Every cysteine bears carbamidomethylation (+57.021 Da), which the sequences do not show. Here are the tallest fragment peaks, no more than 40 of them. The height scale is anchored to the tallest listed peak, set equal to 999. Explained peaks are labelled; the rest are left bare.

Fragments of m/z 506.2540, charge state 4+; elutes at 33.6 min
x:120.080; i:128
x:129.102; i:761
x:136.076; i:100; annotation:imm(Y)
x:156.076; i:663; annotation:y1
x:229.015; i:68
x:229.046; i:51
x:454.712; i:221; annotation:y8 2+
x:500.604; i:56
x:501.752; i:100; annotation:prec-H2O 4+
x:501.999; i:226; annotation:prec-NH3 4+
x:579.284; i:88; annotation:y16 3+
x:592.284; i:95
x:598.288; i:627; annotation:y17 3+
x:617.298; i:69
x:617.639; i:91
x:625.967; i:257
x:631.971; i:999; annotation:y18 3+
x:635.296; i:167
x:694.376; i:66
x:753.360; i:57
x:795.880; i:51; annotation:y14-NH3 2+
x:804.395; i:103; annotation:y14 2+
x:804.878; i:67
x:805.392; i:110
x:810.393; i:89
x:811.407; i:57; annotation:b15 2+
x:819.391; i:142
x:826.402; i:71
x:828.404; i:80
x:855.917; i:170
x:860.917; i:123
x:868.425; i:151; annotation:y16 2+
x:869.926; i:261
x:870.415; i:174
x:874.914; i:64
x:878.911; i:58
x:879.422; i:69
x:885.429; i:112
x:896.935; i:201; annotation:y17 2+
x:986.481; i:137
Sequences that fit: {"KTGGAVDRLTDTSRYTGSH": "90%"}
Modifications: none; Elemental formula: C83H136N28O31; Error: -2.8 ppm; Share of listed intensity explained: 50%; Bond coverage: 7 of 18; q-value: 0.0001; Measured neutral mass: 2020.987 Da; Order taken from the database: G4-A5, V6-D11, T12-Y15, T16-S18

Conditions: The sample analysed here came from Homo sapiens. Experimental condition: material: frontal cortex; clinical group: Alzheimer's disease. The digest was prepared with Lys-N. The instrument was Orbitrap Eclipse, and the fragmentation method was HCD.